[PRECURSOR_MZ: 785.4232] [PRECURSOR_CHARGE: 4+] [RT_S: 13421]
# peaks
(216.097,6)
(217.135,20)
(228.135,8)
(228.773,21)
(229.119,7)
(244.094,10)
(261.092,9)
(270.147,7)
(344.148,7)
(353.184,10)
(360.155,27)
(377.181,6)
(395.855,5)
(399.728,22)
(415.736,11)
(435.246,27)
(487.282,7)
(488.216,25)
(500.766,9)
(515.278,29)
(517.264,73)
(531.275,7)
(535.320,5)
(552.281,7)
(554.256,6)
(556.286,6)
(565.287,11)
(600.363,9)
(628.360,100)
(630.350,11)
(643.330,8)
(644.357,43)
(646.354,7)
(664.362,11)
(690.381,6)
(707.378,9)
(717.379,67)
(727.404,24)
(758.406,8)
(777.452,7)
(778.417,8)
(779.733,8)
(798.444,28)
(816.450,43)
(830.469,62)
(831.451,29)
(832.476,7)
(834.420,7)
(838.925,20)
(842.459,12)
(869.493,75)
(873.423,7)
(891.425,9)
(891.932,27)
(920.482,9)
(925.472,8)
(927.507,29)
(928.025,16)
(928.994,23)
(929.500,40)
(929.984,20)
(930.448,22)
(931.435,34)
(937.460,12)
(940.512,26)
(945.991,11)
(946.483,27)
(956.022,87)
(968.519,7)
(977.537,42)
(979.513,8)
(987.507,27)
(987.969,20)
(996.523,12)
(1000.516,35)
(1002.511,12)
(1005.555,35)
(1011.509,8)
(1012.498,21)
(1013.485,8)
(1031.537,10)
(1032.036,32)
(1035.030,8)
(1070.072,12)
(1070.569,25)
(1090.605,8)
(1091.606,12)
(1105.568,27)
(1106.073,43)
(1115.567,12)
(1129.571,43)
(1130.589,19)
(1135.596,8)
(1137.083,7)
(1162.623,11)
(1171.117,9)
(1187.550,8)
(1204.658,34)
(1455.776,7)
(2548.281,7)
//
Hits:
* LRETQVAAMEVGGITQHIGAFLVSLPSGEK (prob. 0.99)
Theoretical neutral mass: 3137.6543 Da; Precursor error: +3.0 ppm; Share of listed intensity explained: 48%; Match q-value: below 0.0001; From protein: Translation initiation factor IF-2, mitochondrial (Mtif2, Q91YJ5); Position in protein: 200-229
Peak assignments: y19(2+) = 956.022; b8 = 869.493; y5 = 517.264; y7 = 717.379; b10 = 1129.571; y8 = 816.450; b21(2+) M+1 = 1106.073; y20(2+) = 1005.555; b9 = 1000.516; y12 = 1204.658; b20(2+) = 1032.036; y18(2+) = 927.507; b7 = 798.444; b21(2+) = 1105.568; b8(2+) = 435.246; b19-18(2+) = 987.507; y21(2+) M+1 = 1070.569; b6 = 727.404; b7(2+) = 399.728; y11-17 = 1130.589; y16(2+) = 842.459; y21(2+) = 1070.072; b19(2+) = 996.523; b10(2+) = 565.287; y23-17(2+) = 1162.623; y6 = 630.350; internal ME = 261.092; b9(2+) = 500.766; y23(2+) = 1171.117; b12(2+) = 643.330; y22(2+) = 1135.596; internal QV = 228.135; b16-17(2+) = 834.420; b14 = 1455.776; internal EV = 229.119; b10-18(2+) = 556.286
Probably co-isolated: MRNIIPFDQMTIDDLNEIFPETKLDK/4 at m/z 784.90, with b4 = 515.278; b5 = 628.360; y8 = 977.537; b9 = 1115.567

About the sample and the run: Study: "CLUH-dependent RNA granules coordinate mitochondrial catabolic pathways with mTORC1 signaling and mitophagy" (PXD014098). The sample was obtained from Mus musculus. Sample details: material: primary hepatocytes; genotype: liver-specific Cluh knockout. The peptides result from digestion with trypsin. These are HCD spectra acquired on Q Exactive.